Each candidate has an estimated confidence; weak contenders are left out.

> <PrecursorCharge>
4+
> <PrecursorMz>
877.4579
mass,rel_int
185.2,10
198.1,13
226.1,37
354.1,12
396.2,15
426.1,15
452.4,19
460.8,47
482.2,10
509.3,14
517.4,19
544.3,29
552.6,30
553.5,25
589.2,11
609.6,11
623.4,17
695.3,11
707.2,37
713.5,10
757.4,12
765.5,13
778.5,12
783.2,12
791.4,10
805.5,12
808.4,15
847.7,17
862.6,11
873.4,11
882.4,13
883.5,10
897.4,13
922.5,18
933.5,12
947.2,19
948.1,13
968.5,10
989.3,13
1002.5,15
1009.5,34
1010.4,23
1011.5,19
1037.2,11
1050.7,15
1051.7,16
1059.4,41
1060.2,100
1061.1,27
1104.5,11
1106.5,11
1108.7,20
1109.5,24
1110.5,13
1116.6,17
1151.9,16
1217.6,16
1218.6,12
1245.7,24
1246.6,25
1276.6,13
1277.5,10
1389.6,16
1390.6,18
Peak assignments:
396.2 y4
509.3 y5 +L
778.5 y8 +PTA
922.5 y10 +GS
1009.5 y11 +S
1108.7 y12 +V
1245.7 y13 +H
623.4 y13++
765.5 y16++ +NAV
882.4 y18++ +AY
947.2 y19++ +E
1059.4 y21++ +PQ
707.2 y21+++
1151.9 y23++ +AI
1276.6 b12
1389.6 b13 +I
695.3 b13++
1050.7 y21-H2O++
1010.4 y11 M+1
1277.5 b12 M+1
1390.6 b13 M+1
Likeliest peptide: GDPQQQSITHIAIPQEAYNAVHVSGSPTALAAVK[Label:13C(6)15N(2)] 98%
Formula: C147[13C]6H244N42[15N]2O50
Precursor mass error: -0.6 ppm
Share of listed intensity explained: 34%
Bonds covered: 13 of 33
Protein: Transcriptional regulator QRICH1 (QRICH1, Q2TAL8)
Precursor neutral mass: 3505.802 Da
Order not fixed by the main ion series: G1-I11, P14-Q15, A17-Y18, N19-V21, G25-S26, P27-A29, A31-K34

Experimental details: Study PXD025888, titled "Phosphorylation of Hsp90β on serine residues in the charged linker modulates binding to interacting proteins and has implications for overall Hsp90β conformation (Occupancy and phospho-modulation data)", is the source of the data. Source organism: Homo sapiens. The experiment used Orbitrap Fusion as its mass spectrometer. Expect fragment mass errors of up to 0.5 m/z.